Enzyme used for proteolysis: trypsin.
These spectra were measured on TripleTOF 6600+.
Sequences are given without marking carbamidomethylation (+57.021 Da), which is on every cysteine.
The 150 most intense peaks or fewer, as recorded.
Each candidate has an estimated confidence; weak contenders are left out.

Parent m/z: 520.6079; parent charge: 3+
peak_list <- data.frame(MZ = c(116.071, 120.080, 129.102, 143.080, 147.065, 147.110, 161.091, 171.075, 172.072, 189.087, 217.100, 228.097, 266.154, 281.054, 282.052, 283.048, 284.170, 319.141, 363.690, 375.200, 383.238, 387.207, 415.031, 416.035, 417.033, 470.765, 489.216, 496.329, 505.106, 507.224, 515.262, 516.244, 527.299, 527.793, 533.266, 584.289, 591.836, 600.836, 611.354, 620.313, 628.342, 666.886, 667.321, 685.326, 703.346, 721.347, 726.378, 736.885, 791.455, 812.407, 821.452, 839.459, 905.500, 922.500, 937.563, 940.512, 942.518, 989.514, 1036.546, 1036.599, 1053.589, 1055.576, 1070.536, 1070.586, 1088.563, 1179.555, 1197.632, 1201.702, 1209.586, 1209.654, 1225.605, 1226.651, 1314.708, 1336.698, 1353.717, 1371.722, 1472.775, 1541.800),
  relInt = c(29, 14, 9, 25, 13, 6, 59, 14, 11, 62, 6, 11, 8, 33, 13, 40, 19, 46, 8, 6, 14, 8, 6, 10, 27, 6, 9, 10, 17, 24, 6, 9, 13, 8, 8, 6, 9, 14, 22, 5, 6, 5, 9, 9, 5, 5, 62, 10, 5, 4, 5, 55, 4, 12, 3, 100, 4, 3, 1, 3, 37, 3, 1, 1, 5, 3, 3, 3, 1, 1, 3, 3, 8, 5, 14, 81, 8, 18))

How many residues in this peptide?
The peptide has 14 residues.

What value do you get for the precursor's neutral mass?
1558.802 Da, i.e. (m/z − 1.00728) × 3.

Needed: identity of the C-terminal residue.
Lysine (K).

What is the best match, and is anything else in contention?
STGNFLTLDDLVHK (secure, 99%)

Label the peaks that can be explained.
immonium F	120.080
y1-H2O+	129.102
y1+	147.110
a2+	161.091
b2-H2O+	171.075
GN internal	172.072
b2+	189.087
b3-H2O+	228.097
y2+	284.170
GNF internal	319.141
y6++	363.690
NFL internal	375.200
y3+	383.238
y8++	470.765
b5-H2O+	489.216
y4+	496.329
b5+	507.224
y9++	527.299
y10-H2O++	591.836
y10++	600.836
y5+	611.354
b6+	620.313
b7-H2O+	703.346
b7+	721.347
y6+	726.378
y13++	736.885
y7-H2O+	821.452
y7+	839.459
y8-H2O+	922.500
y8+	940.512
y9+	1053.589
y11+	1314.708
y12-H2O+	1353.717
y12+	1371.722
y13+	1472.775

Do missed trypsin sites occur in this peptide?
No, none.

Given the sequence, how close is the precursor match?
By calculation the m/z is 520.6070, which means an error of +1.8 ppm.

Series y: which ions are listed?
y1, y2, y3, y4, y5, y6, y7, y8, y9, y10, y11, y12 and y13.

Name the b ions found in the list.
b2, b5, b6 and b7.